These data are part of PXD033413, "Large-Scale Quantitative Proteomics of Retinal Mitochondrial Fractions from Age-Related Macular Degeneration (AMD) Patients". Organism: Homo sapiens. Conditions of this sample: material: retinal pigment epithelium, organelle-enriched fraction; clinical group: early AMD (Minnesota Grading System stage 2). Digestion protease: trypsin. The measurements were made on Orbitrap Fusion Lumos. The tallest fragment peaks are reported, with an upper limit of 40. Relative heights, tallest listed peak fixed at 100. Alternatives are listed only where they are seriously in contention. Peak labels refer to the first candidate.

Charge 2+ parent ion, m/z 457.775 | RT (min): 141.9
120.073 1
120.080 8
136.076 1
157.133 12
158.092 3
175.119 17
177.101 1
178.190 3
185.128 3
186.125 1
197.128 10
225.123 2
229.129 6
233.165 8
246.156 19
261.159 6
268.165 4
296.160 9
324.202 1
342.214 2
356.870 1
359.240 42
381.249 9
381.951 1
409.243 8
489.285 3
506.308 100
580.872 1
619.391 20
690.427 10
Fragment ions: y1 175.119, y2 246.156, y3 359.240, y4 506.308, y5 619.391, y6 690.427, b2 225.123, b3 296.160, b4 409.243, y1-NH3 158.092, y2-NH3 229.129, y3-NH3 342.214, y4-NH3 489.285, a2 197.128, a3 268.165, a4 381.249, int(LA-CO) 157.133, int(LA) 185.128, int(LF-CO) 233.165, int(LF) 261.159, imm F 120.080
Ranked matches:
* [-17.0265]-QLALFLAR [0.99]
PTMs: cyclisation to pyroglutamate on the N-terminus; Calculated mass: 913.5385 Da; Explained intensity: 96%; Bonds covered: 6 of 7; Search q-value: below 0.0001; Organism: Homo sapiens